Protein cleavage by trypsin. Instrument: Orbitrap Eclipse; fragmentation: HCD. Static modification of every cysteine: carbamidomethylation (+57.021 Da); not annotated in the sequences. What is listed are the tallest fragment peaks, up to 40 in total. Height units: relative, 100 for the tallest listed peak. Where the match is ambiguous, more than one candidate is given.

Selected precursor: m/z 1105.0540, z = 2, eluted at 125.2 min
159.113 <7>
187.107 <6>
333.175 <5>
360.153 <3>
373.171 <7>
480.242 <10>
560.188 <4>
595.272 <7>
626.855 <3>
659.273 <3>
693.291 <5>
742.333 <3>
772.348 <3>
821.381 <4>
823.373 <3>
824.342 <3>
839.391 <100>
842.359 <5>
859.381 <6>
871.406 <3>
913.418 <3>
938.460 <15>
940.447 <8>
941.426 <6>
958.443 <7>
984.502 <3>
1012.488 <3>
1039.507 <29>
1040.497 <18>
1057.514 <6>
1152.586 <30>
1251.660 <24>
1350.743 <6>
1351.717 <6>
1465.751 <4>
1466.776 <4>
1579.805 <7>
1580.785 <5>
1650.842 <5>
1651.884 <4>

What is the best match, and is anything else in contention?
1. SVLGSDANDVVITVPFDFGEK (prob. 0.99)

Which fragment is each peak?
839.391	y7+
1152.586	y10+
1039.507	y9+
1251.660	y11+
1040.497	b11-NH3+
938.460	y8+
480.242	y4+
940.447	b10-H2O+
595.272	y5+
159.113	a2+
958.443	b10+
1579.805	y14+
373.171	internal LGSD
1057.514	b11+
941.426	b10-NH3+
1350.743	y12+
187.107	b2+
859.381	b9+
1650.842	y15+
333.175	y3+
693.291	internal PFDFGE
842.359	b9-NH3+
1465.751	y13+
821.381	y7-H2O+
360.153	internal PFD
742.333	y6+